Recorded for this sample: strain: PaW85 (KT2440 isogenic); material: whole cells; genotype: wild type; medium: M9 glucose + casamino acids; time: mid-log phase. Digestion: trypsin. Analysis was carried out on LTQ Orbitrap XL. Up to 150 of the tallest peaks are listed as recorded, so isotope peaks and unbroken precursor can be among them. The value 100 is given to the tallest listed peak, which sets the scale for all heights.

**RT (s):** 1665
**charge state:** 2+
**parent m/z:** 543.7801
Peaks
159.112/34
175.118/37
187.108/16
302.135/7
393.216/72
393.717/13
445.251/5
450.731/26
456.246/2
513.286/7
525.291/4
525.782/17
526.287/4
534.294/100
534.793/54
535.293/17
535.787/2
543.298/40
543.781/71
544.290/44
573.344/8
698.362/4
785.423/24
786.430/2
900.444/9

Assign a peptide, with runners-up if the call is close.
SVDPDKAQAR
How sure: 99%
Not ruled out: nothing close

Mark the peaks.
175.118 = y_1, 445.251 = y_4, 573.344 = y_5, 785.423 = y_7, 393.216 = y_7^2+, 900.444 = y_8, 450.731 = y_8^2+, 187.108 = b_2, 302.135 = b_3, 159.112 = a_2, 543.781 = prec^2+, 393.717 = y_7^2+ isotope, 786.430 = y_7 isotope